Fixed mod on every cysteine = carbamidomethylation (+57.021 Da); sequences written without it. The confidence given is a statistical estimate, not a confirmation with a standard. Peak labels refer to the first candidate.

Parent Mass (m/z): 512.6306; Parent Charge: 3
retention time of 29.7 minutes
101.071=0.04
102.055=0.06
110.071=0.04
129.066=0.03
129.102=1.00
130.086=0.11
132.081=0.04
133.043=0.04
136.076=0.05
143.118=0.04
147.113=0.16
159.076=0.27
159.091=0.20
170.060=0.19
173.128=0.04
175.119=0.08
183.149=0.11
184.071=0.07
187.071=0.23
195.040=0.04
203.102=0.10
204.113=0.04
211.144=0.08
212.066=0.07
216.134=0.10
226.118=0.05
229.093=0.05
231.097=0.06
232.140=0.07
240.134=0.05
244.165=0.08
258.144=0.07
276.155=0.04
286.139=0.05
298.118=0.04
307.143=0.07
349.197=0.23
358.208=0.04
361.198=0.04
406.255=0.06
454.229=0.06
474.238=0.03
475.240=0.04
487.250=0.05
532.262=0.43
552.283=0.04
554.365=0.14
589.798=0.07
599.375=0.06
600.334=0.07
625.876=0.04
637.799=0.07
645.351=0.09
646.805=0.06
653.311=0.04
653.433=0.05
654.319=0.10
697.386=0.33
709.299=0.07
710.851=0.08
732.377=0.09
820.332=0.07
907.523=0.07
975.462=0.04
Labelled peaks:
- y(1)+, 147.113
- y(2)+, 244.165
- y(3)+, 358.208
- y(4)+, 487.250
- y(5)+, 600.334
- y(6)+, 697.386
- y(6)++, 349.197
- y(8)+, 907.523
- y(11)++, 625.876
- b(2)+, 187.071
- b(3)+, 286.139
- y(1)-H2O+, 129.102
- y(1)-NH3+, 130.086
- a(2)+, 159.076
- a(3)+, 258.144
- int PLEN, 454.229
- Imm-E, 102.055
Assignment: DAVSKKPIPLENPK (almost certain, 99%)
Mods: none | Precursor error: -1.2 ppm | Matched intensity: 46% | From protein: Nucleolar complex protein 3 homolog (NOC3L, Q8WTT2) | Residues: 55-68 | Organism: Homo sapiens | Order taken from the database: D1-A2, S4-K6, P7-I8
Further peaks fit a co-eluting peptide: NNSDKDQSLGNWR [z=3] - y(1)+ 175.119, b(2)+ 229.093, y(2)+ 361.198, y(3)+ 475.240, y(4)+ 532.262, y(6)+ 732.377, y(8)+ 975.462

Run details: Taxon: Homo sapiens. Experimental condition: method: strong cation exchange fractionation; extract: strong cation exchange peptide fraction; fraction: SCX fraction 5. Digestion was done with trypsin. The technique used to fragment the peptides was HCD.